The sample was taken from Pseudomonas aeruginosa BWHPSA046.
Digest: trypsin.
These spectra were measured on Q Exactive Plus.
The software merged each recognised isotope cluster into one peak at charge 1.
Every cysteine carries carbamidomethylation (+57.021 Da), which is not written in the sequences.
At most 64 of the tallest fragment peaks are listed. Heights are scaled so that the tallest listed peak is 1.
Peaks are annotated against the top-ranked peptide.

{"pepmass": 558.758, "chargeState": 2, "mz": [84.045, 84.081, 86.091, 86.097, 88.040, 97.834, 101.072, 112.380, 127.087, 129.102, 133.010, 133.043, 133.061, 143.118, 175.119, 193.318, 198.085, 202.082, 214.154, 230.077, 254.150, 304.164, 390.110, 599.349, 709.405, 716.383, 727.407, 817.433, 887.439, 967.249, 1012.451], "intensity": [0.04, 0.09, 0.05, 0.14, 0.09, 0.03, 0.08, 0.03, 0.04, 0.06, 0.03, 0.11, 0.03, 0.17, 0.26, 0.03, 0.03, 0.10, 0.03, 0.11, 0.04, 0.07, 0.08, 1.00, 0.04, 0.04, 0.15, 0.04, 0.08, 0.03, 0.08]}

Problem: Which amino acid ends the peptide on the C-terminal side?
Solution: The residue is arginine (R).

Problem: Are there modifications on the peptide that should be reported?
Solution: The answer is no.

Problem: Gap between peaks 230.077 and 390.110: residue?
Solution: It works out to 160.033, which fits cysteine (C) with carbamidomethylation (residue mass 160.031).

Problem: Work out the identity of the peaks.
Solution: y1 at 175.12 | y2 at 304.16 | y5 at 599.35 | y6 at 727.41 | y7 at 887.44 | b2 at 230.08 | b3 at 390.11 | y6-H2O at 709.41 | a2 at 202.08 | Imm-E-H2O at 84.05 | Imm-D at 88.04 | Imm-Q at 101.07 | Imm-C(cam) at 133.04

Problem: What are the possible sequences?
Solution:
1. NDCQPVVER - 99%

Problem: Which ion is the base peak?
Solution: The ion y5 gives the peak at m/z 599.349; it corresponds to the last 5 residues (PVVER), charge 1+.

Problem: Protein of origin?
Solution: 4-diphosphocytidyl-2-C-methyl-D-erythritol kinase (ispE, P42805), residues 205 to 213.

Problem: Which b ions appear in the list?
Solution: b2 and b3.

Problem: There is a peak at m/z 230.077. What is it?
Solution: The peak at m/z 230.077 is the ion b2, which here means the first 2 residues (ND), charge 1+.